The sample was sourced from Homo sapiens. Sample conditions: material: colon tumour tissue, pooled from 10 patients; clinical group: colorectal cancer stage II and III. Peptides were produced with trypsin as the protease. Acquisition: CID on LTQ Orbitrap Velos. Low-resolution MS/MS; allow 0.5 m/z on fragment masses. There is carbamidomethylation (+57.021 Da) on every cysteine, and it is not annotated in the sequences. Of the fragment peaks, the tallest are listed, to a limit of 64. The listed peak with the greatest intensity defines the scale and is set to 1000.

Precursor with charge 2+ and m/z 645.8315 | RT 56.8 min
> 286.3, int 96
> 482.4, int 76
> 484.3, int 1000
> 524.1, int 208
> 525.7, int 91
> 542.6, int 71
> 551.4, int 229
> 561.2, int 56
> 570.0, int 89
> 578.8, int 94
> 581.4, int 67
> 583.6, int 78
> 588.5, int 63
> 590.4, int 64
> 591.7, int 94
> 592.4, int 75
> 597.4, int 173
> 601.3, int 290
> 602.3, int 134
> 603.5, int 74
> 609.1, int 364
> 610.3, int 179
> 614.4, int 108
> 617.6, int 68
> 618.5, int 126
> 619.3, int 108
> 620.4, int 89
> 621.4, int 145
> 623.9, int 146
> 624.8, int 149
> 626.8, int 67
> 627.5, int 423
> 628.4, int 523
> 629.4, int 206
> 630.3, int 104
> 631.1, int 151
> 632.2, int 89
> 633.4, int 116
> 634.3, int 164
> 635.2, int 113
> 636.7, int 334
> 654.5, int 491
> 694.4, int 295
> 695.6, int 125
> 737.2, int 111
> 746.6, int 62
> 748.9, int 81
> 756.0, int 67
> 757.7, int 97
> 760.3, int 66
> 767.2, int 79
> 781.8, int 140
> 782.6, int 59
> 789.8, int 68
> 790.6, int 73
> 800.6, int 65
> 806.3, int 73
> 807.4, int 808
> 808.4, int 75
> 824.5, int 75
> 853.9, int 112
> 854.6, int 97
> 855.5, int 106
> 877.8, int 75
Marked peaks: y2 = 286.3, y4 = 484.3, y5 = 597.4, y6 = 654.5, y8 = 824.5, y10++ = 551.4, b4 = 524.1, b6 = 694.4, b7 = 807.4, prec-H2O++ = 636.7, b7 M+1 = 808.4
First choice: (ac)-M(ox)YNGIGLPTPR(me)
Estimated confidence: 0.99
PTMs: acetylation on the N-terminus, oxidation on M1 and methylation on R11
Monoisotopic mass: 1289.6438 Da
Backbone bonds with an ion: 7 of 10
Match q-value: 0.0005
From protein: Serine/arginine repetitive matrix protein 2 (SRRM2, Q9UQ35)
Location: 1-11
Taxon: Homo sapiens
Stretches of unproven order: Y2-N3, P8-T9, P10-R11